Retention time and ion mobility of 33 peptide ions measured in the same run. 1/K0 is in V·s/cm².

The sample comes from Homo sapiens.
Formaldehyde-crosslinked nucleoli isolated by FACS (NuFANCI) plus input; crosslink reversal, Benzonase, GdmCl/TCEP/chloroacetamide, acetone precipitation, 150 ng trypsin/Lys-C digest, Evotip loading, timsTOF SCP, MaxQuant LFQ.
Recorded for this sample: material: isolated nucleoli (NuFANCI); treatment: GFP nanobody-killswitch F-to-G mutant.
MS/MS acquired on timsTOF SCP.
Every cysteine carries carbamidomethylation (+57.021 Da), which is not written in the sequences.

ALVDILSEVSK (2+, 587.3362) RT 48.3 min; 1/K0 = 0.905
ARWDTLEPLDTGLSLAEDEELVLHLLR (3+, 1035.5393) RT 63.1 min; 1/K0 = 1.250
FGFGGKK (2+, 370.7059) RT 15.3 min; 1/K0 = 0.721
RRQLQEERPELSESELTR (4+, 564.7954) RT 21.3 min; 1/K0 = 0.844
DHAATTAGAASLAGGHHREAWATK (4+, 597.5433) RT 17.7 min; 1/K0 = 0.855
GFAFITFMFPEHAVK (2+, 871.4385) RT 58.0 min; 1/K0 = 1.134
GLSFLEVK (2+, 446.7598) RT 39.9 min; 1/K0 = 0.789
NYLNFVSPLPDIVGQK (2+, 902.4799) RT 54.2 min; 1/K0 = 1.108
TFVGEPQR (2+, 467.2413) RT 17.0 min; 1/K0 = 0.788
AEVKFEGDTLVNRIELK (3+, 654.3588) RT 38.4 min; 1/K0 = 0.925
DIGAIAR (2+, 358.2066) RT 19.0 min; 1/K0 = 0.715
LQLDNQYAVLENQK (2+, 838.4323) RT 35.0 min; 1/K0 = 1.075
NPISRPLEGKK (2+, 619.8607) RT 13.1 min; 1/K0 = 0.923
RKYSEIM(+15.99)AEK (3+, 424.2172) RT 11.4 min; 1/K0 = 0.706
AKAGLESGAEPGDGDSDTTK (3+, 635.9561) RT 13.3 min; 1/K0 = 0.850
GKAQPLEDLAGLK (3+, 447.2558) RT 33.1 min; 1/K0 = 0.713
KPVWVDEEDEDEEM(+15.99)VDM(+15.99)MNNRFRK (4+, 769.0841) RT 41.5 min; 1/K0 = 0.932
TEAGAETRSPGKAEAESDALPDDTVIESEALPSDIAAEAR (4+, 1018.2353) RT 42.2 min; 1/K0 = 0.962
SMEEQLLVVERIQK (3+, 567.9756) RT 39.2 min; 1/K0 = 0.841
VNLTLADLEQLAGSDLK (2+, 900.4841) RT 57.1 min; 1/K0 = 1.125
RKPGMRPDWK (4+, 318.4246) RT 12.4 min; 1/K0 = 0.649
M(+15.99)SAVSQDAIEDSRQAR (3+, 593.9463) RT 16.5 min; 1/K0 = 0.830
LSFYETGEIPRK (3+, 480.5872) RT 29.9 min; 1/K0 = 0.772
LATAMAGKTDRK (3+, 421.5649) RT 11.3 min; 1/K0 = 0.721
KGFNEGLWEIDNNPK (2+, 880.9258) RT 35.8 min; 1/K0 = 1.099
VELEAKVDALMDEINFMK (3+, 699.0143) RT 57.4 min; 1/K0 = 0.869
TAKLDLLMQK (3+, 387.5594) RT 30.8 min; 1/K0 = 0.715
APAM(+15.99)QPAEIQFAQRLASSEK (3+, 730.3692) RT 40.6 min; 1/K0 = 0.990
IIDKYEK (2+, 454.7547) RT 12.1 min; 1/K0 = 0.818
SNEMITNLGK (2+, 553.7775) RT 25.4 min; 1/K0 = 0.881
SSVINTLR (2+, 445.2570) RT 23.0 min; 1/K0 = 0.805
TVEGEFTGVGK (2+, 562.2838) RT 23.7 min; 1/K0 = 0.855
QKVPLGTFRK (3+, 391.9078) RT 17.4 min; 1/K0 = 0.732